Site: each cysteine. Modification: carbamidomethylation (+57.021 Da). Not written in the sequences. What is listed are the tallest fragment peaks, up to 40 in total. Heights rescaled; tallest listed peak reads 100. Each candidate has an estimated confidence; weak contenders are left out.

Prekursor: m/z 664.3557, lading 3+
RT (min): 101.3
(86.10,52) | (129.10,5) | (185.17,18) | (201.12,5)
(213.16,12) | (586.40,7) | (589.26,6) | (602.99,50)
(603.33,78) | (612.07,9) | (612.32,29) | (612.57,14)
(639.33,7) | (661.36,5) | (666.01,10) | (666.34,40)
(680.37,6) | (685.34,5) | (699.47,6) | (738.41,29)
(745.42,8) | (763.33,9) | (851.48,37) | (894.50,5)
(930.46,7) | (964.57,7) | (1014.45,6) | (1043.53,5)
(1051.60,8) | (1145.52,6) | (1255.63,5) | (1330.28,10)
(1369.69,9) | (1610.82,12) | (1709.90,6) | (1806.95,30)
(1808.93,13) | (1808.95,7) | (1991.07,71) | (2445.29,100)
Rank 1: LAPVLQSLCDTLDKVYR
Estimated confidence: 90%
Mods: only the fixed ones
Monoisotopic mass: 1990.0557 Da
Error: -5.3 ppm
Share of listed intensity explained: 43%
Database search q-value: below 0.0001
Interpreted peaks:
- 680.37: y5
- 894.50: y7
- 1369.69: y11
- 685.34: y11 2+
- 1610.82: y13
- 1709.90: y14
- 1806.95: y15
- 602.99: y15 3+
- 1991.07: precursor
- 86.10: immonium L/I
- 603.33: y15 3+ M+1

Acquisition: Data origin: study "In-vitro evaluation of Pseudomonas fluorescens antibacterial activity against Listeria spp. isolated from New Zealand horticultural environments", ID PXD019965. The sample derives from Pseudomonas fluorescens. Cultures grown 24 h in BHI broth, pelleted; whole-cell lysates urea-denatured, cysteines alkylated with iodoacetamide, trypsin digested; nanoLC-MS/MS on TripleTOF 6600 with information-dependent acquisition, ProteinPilot search against UniProt P. fluorescens. Protease: trypsin. The experiment used TripleTOF 6600 as its mass spectrometer.